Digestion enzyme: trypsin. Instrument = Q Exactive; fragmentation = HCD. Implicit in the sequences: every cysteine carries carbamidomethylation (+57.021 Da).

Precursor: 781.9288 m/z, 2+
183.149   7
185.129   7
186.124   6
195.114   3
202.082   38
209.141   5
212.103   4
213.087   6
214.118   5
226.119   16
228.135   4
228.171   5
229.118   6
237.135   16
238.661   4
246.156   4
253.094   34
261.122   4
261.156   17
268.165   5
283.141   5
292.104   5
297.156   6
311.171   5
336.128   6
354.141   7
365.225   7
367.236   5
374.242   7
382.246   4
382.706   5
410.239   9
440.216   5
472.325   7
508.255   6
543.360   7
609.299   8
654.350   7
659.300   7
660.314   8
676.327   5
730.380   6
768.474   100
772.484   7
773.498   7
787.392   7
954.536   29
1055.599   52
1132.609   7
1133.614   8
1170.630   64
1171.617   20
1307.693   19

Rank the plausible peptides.
GVVHDTWPQALIAR (prob. 0.99)

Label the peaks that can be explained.
mz,ion
246.156,y2
472.325,y4
543.360,y5
768.474,y7
1055.599,y9
1170.630,y10
1307.693,y11
654.350,y11²⁺
508.255,b5
609.299,b6
228.171,a3
185.129,int. AL
209.141,int. VH-CO
226.119,int. PQ
237.135,int. VH
253.094,int. HD
297.156,int. PQA
336.128,int. HDT-H2O
354.141,int. HDT
410.239,int. PQAL

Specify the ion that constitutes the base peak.
m/z 768.474 is identified as y7, representing the last 7 residues (PQALIAR), charge 1+.

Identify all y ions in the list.
y2, y4, y5, y7, y9, y10 and y11.